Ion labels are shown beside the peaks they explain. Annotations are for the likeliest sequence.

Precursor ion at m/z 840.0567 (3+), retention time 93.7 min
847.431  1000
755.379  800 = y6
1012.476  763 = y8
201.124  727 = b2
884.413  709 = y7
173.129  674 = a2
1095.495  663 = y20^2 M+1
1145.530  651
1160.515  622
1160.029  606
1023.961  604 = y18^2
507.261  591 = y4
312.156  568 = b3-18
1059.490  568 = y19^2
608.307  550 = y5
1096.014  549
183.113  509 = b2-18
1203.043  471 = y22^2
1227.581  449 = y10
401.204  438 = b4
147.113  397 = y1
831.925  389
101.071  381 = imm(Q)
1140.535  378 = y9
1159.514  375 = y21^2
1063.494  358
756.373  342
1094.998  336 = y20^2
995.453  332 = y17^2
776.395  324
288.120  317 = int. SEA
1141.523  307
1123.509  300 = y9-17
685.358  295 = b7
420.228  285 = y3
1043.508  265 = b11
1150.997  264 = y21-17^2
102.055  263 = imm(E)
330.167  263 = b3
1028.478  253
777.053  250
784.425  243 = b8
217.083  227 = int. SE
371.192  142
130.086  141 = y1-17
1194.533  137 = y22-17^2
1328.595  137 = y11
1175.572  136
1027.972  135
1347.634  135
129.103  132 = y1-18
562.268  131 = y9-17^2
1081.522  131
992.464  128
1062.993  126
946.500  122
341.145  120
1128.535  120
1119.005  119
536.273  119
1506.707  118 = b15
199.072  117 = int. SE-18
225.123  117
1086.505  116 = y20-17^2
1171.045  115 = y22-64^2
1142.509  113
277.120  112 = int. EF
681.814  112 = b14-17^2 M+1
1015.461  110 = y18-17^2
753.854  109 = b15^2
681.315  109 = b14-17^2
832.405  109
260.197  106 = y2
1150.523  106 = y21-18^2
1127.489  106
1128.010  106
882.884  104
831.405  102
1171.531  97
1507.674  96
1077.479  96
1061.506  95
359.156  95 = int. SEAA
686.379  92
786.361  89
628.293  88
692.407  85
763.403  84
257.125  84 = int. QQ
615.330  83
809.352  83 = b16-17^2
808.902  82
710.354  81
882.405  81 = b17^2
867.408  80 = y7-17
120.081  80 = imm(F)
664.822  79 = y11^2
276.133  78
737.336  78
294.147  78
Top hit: LSEAAGRVGSDM(ox)TSQQEFTSC(cam)LK [firm, 99%]
PTMs: oxidation on M12 and carbamidomethylation on C21
Elemental formula: C102H168N30O40S2
Calculated mass: 2517.1476 Da
Mass error: +0.3 ppm
Cleavages seen: 20 of 22
Protein: Peroxisomal biogenesis factor 19 (PEX19, P40855)
Protein positions: 108-130
Precursor neutral mass: 2517.148 Da

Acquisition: The sample was obtained from Homo sapiens. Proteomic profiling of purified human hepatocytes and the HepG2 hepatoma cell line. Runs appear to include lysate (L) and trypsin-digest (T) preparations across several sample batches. Recorded for this sample: method: Q Exactive, LC-MS/MS. The digestion used trypsin. Acquired with HCD fragmentation.